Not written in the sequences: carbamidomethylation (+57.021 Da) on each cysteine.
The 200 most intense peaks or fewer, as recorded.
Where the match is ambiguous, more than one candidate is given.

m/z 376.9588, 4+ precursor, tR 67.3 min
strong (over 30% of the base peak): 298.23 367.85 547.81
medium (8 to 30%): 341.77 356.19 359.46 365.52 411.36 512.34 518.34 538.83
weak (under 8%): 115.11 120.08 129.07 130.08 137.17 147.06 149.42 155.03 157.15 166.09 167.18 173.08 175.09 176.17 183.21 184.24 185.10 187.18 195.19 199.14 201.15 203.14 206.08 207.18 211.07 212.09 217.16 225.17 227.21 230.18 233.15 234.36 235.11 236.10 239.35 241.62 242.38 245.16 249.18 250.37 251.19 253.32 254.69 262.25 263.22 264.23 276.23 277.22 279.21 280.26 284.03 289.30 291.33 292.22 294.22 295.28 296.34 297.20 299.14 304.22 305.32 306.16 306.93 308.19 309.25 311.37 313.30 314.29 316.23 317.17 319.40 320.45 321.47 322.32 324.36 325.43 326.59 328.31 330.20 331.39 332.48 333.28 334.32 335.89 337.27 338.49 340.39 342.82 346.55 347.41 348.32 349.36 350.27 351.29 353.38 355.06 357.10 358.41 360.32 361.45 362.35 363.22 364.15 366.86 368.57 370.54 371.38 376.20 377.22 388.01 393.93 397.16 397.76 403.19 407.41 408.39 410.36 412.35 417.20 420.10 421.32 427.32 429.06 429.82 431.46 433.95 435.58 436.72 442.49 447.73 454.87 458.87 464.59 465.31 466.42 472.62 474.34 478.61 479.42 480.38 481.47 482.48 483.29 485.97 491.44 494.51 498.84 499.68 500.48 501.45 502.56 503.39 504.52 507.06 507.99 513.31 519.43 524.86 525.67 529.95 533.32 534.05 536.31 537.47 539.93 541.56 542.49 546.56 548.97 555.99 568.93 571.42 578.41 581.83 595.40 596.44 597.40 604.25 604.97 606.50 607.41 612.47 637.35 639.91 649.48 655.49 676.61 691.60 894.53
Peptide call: AEDR[+10.0083]K[+8.0142]EFEALLR[+10.0083] (99%)
Mods: a heavy SILAC label on R4, a heavy SILAC label on K5 and a heavy SILAC label on R12
Molecular formula: C46[13C]18H105N9[15N]10O21
Precursor mass error: +1.4 ppm
Protein match: Carbamoyl phosphate synthase large chain (carB, A6QGA4)
Position in protein: 664-675
Measured neutral mass: 1503.806 Da
Assigned peaks: y1 +R[+10.0083] (185.10) | y2 +L (298.23) | y3 +L (411.36) | b9++ (547.81) | b9-H2O++ (538.83) | b8++ or y8++ (512.34) | y3 isotope (412.35)

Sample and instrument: Origin (species): Staphylococcus aureus subsp. aureus str. Newman. Digestion was done with trypsin. The fragments were produced by CID. MS2 resolution: low (0.5 m/z tolerance).